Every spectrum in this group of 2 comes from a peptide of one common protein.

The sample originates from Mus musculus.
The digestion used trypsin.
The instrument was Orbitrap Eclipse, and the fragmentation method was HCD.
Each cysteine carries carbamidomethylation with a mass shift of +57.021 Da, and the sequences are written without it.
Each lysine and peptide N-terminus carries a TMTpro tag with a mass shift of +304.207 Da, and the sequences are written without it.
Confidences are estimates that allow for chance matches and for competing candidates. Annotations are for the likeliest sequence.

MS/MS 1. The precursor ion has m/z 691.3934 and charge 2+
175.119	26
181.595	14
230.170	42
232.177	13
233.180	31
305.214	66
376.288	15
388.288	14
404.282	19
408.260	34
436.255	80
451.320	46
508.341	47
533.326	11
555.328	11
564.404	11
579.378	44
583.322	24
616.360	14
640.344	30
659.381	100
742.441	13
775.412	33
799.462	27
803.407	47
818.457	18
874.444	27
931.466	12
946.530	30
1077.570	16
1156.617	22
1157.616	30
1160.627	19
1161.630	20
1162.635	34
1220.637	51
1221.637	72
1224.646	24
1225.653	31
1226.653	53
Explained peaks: y1 +K = 451.320, y2 +G = 508.341, y3 +A = 579.378, y4 +Y = 742.441, y5 +G = 799.462, y6 +F = 946.530, b1 +M = 436.255, b2 +F = 583.322, b3 +G = 640.344, b4 +Y = 803.407, b5 +A = 874.444, b6 +G = 931.466, a1 = 408.260, a2 = 555.328, a4 = 775.412, cleaved tag = 305.214
Candidate: MFGYAGK
Estimated confidence: firm, 99%

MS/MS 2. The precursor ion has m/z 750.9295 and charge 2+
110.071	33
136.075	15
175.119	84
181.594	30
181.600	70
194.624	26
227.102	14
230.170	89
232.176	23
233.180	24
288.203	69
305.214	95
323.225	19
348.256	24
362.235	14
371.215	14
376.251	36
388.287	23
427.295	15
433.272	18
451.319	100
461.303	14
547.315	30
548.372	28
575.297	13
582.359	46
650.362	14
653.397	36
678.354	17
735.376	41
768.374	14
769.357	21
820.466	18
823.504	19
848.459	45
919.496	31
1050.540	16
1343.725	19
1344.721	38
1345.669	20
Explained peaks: y1 +K = 451.319, y2 +M = 582.359, y3 +A = 653.397, y5 +GL = 823.504, b1 +A = 376.251, b2 +G = 433.272, b3 +N = 547.315, b4 +M = 678.354, b5 +G = 735.376, b6 +L = 848.459, b7 +A = 919.496, b8 +M = 1050.540, a1 = 348.256, a4 = 650.362, a6 = 820.466, cleaved tag = 305.214
Candidate: AGNMGLAMK
Estimated confidence: firm, 99%

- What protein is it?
  Sterol carrier protein 2 (Scp2, P32020).

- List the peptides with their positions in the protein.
  MFGYAGK (162-168), AGNMGLAMK (526-534).

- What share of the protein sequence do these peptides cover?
  Coverage 3% (16/547 residues).